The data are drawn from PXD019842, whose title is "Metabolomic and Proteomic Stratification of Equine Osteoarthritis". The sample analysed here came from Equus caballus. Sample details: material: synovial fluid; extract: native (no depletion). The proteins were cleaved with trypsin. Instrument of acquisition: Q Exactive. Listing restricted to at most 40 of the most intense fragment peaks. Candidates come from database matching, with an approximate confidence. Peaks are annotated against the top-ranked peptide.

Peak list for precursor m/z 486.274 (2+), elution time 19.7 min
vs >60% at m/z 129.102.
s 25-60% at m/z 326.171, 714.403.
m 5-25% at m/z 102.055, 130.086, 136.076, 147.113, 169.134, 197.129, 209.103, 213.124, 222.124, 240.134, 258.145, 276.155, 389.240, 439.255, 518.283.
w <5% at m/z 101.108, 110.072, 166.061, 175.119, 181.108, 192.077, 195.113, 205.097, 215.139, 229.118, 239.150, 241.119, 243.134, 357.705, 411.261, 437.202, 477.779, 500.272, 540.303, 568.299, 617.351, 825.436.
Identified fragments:
- 147.113: y(1)
- 276.155: y(2)
- 389.240: y(3)
- 518.283: y(4)
- 617.351: y(5)
- 714.403: y(6)
- 357.705: y(6)++
- 258.145: b(2)
- 825.436: b(7)
- 129.102: y(1)-H2O
- 130.086: y(1)-NH3
- 500.272: y(4)-H2O
- 240.134: b(2)-H2O
- 241.119: b(2)-NH3
- 101.108: a(1)
- 326.171: internal Q[Deamidated]PV
- 439.255: internal PVEI
- 568.299: internal PVEIE
- 102.055: imm. E
Match: KQ[Deamidated]PVEIEK
Assignment confidence: near certain, 99%
Modified residues: deamidation on Q2 | Bonds covered: 6 of 7 | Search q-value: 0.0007 | Taxon: Equus caballus | Measured neutral mass: 970.533 Da